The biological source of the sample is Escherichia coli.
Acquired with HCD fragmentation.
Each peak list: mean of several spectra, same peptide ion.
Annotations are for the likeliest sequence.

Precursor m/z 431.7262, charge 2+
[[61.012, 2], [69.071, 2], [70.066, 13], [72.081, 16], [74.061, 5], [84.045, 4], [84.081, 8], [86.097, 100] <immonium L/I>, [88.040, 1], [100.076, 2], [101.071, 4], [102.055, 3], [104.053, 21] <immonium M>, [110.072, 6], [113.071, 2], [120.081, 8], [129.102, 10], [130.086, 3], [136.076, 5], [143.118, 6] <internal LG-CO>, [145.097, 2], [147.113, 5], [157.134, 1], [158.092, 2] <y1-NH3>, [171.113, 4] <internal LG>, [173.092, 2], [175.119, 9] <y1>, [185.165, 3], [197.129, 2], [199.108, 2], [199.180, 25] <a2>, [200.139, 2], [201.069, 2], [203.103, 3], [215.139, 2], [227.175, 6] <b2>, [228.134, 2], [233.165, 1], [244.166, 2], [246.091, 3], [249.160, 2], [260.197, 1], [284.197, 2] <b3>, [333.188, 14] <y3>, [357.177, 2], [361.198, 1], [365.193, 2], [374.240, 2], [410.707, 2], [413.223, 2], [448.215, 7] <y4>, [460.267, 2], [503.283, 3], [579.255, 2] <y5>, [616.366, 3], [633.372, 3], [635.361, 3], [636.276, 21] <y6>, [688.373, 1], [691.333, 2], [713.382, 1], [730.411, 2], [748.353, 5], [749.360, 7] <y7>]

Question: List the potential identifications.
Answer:
  ILGMN(+0.98)SAR (confident, 99%)

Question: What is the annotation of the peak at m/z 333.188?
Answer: m/z 333.188 is due to y3, that is, the last 3 residues (SAR), charge 1+.